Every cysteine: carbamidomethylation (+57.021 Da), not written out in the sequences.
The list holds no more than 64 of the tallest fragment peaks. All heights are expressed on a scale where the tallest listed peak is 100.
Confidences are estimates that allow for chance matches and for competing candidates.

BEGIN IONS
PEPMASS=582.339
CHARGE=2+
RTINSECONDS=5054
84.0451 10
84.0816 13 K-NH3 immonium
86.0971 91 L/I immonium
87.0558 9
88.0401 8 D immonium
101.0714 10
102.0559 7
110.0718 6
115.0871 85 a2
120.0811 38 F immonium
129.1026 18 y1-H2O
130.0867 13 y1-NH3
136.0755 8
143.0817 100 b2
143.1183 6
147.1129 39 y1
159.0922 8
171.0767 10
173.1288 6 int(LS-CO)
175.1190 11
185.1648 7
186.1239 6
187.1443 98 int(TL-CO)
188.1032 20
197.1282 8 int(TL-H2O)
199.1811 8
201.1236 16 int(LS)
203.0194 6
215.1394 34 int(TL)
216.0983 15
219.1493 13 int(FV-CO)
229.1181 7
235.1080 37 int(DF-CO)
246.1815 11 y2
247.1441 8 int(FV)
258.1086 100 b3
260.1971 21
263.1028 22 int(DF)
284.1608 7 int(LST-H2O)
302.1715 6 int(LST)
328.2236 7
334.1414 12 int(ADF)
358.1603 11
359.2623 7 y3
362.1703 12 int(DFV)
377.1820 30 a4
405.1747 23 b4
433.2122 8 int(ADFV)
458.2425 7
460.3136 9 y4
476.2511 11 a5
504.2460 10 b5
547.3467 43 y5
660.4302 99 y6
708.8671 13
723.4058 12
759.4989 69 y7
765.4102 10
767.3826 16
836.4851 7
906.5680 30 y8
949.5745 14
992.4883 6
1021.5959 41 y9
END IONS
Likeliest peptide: AADFVLSTLVK 99%
Modifications: none
Monoisotopic mass: 1162.6598 Da
Source protein: Long-chain-fatty-acid--CoA ligase (WBGene00095812, A0A2A6CHU5)
Residues: 610-620
Taxon: Pristionchus pacificus
Neutral mass: 1162.663 Da
Residues whose order the peaks leave open: none

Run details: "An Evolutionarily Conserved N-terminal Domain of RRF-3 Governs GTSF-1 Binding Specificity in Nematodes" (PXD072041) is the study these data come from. Species listed for the study: Caenorhabditis briggsae and Pristionchus pacificus. Sample conditions: material: whole animals (gravid adults); genotype: wild type; treatment: IgG control (rabbit IgG); time: adult; extract: immunoprecipitation. Proteolytic enzyme: trypsin. For these measurements the instrument was Q Exactive Plus and fragmentation was done by HCD.